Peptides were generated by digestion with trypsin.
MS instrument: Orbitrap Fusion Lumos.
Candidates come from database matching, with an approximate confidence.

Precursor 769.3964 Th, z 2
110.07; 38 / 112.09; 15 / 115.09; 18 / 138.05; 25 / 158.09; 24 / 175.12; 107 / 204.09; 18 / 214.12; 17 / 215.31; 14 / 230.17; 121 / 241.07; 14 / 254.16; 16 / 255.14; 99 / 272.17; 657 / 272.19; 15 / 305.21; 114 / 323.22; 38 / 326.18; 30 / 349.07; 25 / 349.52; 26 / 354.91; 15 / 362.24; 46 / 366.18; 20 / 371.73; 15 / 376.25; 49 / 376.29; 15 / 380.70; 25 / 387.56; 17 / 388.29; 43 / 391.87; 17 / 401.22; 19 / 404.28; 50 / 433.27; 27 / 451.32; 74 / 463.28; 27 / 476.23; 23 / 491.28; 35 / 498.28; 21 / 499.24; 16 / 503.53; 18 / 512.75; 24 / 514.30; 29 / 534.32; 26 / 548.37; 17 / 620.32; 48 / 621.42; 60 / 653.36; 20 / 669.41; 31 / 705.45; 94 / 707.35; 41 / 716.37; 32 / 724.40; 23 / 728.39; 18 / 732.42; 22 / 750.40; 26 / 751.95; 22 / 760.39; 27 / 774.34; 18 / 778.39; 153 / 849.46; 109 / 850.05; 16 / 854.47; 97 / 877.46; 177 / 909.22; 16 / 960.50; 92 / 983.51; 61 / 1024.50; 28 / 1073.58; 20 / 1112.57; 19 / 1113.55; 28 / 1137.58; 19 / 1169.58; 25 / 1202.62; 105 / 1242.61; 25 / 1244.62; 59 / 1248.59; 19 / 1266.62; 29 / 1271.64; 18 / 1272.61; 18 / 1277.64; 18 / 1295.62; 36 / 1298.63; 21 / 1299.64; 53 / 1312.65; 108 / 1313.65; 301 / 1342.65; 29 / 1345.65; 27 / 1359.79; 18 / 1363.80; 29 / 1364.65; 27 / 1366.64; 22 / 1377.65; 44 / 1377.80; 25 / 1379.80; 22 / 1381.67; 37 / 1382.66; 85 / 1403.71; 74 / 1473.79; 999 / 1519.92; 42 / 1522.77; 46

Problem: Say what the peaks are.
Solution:
* 175.12 = y_1 +R
* 272.17 = y_2 +P
* 401.22 = y_3 +E
* 514.30 = y_4 +L
* 362.24 = b_1 +[TMTpro]-G
* 491.28 = b_2 +E
* 620.32 = b_3 +E
* 707.35 = b_4 +S
* 778.39 = b_5 +A
* 877.46 = b_6 +V
* 1024.50 = b_7 +M[Oxidation]
* 1137.58 = b_8 +L
* 1266.62 = b_9 +E
* 158.09 = y_1-NH3
* 254.16 = y_2-H2O
* 255.14 = y_2-NH3
* 854.47 = y_8-CH4SO
* 983.51 = y_9-CH4SO
* 960.50 = b_7-CH4SO
* 1073.58 = b_8-CH4SO
* 1202.62 = b_9-CH4SO
* 463.28 = a_2
* 750.40 = a_5
* 849.46 = a_6
* 112.09 = imm(R-NH3)
* 305.21 = intact tag

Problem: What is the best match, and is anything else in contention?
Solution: [TMTpro]-GEESAVM[Oxidation]LEPR - 99%

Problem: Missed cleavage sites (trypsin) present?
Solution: Missed sites: 0.

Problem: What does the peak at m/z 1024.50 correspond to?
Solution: The m/z 1024.50 peak is b_7, meaning the first 7 residues (GEESAVM), charge 1+.

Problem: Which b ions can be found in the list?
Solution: b1, b2, b3, b4, b5, b6, b7, b8 and b9.

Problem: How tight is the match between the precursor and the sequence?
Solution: From the calculated m/z, 769.3962, an error of +0.3 ppm follows.